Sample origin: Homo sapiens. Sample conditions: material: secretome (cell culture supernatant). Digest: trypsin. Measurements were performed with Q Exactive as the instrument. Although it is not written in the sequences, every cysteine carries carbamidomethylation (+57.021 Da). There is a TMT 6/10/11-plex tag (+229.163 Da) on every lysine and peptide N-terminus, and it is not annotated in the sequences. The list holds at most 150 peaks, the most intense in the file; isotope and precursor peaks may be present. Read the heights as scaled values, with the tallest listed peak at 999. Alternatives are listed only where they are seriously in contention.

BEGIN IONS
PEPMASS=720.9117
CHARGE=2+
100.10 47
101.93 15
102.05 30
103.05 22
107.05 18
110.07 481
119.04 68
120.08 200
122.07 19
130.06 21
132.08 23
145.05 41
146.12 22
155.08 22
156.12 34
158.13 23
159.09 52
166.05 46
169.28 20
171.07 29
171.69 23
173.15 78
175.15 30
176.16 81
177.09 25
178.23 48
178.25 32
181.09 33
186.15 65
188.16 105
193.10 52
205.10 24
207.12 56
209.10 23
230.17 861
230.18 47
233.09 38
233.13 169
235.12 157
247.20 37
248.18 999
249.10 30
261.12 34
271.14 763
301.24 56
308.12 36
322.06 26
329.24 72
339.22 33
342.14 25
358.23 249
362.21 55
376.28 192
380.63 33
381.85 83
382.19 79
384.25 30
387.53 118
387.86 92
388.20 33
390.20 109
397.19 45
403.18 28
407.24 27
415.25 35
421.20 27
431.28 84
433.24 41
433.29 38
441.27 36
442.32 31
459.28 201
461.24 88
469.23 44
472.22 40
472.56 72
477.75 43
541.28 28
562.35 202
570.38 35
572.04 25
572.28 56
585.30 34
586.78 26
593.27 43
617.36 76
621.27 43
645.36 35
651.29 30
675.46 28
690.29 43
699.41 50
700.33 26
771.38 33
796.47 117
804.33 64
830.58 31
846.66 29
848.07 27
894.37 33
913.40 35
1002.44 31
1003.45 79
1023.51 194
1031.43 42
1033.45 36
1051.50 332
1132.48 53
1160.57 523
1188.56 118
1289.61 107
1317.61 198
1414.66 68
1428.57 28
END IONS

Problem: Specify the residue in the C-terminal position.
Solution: Lysine (K)

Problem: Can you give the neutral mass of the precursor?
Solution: 1439.809 Da, which is the difference m/z − 1.00728 multiplied by 2.

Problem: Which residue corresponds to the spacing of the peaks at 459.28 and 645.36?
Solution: A gap of 186.08 fits tryptophan (W), residue mass 186.08.

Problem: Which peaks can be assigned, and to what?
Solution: 376.28 is y1 | 562.35 is y2 | 699.41 is y3 | 796.47 is y4 | 358.23 is b1 | 459.28 is b2 | 645.36 is b3 | 441.27 is b2-H2O | 431.28 is a2 | 617.36 is a3 | 110.07 is immonium H | 230.17 is cleaved tag

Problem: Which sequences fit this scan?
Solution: QTWPHWK (95%)

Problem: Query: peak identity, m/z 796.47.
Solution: m/z 796.47 is labelled y4, which refers to the last 4 residues (PHWK), charge 1+.

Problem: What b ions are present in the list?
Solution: b1, b2 and b3.